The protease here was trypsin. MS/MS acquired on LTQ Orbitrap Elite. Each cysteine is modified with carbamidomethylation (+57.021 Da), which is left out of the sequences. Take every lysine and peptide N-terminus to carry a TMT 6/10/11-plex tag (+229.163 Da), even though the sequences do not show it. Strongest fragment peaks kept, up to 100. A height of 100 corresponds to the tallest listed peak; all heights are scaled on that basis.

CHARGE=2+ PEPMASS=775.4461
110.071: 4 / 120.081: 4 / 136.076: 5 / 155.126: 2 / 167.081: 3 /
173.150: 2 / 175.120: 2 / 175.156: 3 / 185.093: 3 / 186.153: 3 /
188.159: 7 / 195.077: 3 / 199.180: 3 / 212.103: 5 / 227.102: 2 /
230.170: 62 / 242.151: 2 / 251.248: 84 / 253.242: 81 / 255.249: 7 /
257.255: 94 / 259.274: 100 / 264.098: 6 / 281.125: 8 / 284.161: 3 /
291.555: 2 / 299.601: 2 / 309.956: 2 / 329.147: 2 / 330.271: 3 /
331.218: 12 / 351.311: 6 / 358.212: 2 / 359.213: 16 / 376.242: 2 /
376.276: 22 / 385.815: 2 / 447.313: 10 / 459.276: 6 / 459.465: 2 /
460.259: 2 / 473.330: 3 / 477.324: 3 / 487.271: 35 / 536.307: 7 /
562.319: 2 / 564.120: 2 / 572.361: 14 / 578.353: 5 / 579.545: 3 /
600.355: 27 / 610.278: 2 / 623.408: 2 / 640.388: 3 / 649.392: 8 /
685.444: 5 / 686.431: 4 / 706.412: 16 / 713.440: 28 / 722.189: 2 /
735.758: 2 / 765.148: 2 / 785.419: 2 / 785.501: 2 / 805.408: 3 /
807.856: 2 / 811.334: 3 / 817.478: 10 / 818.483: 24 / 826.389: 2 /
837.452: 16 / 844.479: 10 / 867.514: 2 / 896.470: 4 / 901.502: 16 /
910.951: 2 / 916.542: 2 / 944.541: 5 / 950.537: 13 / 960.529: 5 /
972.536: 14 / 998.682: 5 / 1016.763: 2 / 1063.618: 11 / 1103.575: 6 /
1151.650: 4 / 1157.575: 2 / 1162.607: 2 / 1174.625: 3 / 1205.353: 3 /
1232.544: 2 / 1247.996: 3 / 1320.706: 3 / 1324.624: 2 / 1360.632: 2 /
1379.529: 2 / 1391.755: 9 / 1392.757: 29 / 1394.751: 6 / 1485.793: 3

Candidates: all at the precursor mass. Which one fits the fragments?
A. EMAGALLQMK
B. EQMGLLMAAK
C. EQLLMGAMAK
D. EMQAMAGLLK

The answer is C. b and y ions that find a matching peak: 3 for A, 9 for B, 17 for C and 3 for D.

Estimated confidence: 99%
Fragment ions:
- 230.170: intact tag
- 331.218: a1
- 359.213: b1
- 376.276: y1
- 447.313: y2
- 459.276: a2
- 487.271: b2
- 572.361: a3
- 578.353: y3
- 600.355: b3
- 649.392: y4
- 685.444: a4
- 706.412: y5
- 713.440: b4
- 837.452: y6
- 844.479: b5
- 901.502: b6
- 944.541: a7
- 950.537: y7
- 972.536: b7
- 1063.618: y8
- 1103.575: b8
- 1174.625: b9